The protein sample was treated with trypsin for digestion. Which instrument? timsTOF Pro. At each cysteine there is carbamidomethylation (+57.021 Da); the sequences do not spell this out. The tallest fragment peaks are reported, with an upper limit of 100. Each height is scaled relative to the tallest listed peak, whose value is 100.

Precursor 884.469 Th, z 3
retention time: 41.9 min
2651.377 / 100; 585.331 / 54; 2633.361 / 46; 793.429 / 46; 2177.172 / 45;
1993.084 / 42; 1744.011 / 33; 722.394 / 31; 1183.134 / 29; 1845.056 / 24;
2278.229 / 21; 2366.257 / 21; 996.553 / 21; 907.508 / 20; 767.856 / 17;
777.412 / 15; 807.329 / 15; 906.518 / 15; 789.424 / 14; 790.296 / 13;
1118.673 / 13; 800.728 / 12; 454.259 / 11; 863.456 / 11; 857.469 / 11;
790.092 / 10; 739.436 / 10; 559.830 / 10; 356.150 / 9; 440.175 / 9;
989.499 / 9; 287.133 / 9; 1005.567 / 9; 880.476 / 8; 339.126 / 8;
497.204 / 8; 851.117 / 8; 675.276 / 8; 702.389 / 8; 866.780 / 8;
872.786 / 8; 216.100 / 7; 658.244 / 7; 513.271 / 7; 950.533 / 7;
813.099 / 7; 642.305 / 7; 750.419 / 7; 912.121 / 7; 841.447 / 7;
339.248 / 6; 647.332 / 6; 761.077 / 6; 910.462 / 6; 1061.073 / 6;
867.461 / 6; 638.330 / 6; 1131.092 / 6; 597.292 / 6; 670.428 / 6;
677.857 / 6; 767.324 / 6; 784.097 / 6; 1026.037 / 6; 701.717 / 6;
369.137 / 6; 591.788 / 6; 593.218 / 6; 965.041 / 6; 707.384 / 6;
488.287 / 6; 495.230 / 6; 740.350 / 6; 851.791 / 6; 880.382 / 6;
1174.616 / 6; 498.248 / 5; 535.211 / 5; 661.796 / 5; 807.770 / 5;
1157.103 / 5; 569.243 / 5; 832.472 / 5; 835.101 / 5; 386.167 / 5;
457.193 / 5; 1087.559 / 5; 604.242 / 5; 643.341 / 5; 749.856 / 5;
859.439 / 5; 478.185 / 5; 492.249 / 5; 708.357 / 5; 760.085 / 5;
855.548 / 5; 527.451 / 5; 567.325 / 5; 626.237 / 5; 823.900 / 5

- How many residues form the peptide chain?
  Residues: 26.

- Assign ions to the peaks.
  {"y4": 488.287, "y5 +P": 585.331, "y6 +H": 722.394, "y7 +A": 793.429, "y8 +L": 906.518, "y9 +V": 1005.567, "y10 +L": 1118.673, "y10^2+": 559.830, "y17": 1744.011, "y18 +T": 1845.056, "y19^2+ +M[Oxidation]": 996.553, "y21 +GQ": 2177.172, "y22 +T": 2278.229, "y23^2+ +S": 1183.134, "b2 +TN": 216.100, "b3 +A": 287.133, "b8": 807.329, "b24^2+": 1174.616, "y5-18": 567.325, "y22-17^2+": 1131.092, "b4-18": 356.150, "b8-17": 790.296, "precursor": 2651.377}

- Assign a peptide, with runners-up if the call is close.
  TNASTGQM[Oxidation]TPATSGVLLVLAHPALER
Estimated probability: 99%

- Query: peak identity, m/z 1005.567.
  At m/z 1005.567: y9, corresponding to the last 9 residues (VLAHPALER), charge 1+.

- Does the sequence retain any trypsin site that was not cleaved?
  Zero missed sites.

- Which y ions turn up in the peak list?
  y4, y5, y6, y7, y8, y9, y10, y17, y18, y19, y21, y22 and y23.